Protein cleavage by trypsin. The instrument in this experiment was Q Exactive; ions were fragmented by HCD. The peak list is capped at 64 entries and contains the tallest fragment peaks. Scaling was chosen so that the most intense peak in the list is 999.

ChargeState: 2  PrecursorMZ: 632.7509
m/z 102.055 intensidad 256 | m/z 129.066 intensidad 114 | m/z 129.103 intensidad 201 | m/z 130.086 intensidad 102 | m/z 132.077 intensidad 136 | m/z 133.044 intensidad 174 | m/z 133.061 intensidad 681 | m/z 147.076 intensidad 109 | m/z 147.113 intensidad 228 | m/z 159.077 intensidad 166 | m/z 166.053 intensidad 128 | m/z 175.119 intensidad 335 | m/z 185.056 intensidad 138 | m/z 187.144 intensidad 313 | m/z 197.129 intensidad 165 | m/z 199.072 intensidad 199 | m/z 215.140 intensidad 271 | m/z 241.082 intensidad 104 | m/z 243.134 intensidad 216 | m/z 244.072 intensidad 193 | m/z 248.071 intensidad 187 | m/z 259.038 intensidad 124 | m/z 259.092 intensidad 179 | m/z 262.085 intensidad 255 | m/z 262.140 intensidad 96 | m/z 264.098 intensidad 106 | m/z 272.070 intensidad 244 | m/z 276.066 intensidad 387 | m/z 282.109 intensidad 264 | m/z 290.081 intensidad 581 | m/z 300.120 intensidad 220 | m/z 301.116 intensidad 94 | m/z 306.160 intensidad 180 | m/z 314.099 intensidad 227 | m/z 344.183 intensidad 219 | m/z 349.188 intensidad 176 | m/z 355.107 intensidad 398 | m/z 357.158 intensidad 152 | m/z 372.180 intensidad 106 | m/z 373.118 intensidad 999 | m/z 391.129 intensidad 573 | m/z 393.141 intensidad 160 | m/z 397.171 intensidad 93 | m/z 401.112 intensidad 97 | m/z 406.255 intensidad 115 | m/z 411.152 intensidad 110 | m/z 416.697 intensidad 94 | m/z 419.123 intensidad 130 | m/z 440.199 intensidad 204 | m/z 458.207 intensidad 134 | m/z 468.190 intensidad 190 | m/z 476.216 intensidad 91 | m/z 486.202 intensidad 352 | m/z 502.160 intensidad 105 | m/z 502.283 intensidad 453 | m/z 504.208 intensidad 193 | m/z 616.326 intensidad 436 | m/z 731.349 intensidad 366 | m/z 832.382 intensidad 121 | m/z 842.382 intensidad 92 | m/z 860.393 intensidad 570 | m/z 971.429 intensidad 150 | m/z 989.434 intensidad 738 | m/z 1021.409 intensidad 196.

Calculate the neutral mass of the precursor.
With 1.00728 as the proton mass, (m/z − 1.00728) × 2 = 1263.487 Da.

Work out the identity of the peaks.
102.055 → immonium E
133.044 → immonium C(cam)
175.119 → y1
248.071 → a2
276.066 → b2
306.160 → y2
401.112 → int C(cam)EE-H2O
419.123 → int C(cam)EE
502.283 → y4
616.326 → y5
731.349 → y6
842.382 → y7-H2O
860.393 → y7
971.429 → y8-H2O
989.434 → y8

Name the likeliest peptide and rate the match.
DC(cam)EEDNPVMR
Posterior probability: 0.99

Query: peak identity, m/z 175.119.
m/z 175.119 corresponds to y1, i.e. the last residue (R), charge 1+.

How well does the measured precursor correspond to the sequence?
We calculate m/z 632.7503, so the error is +1.0 ppm.

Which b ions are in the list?
b2.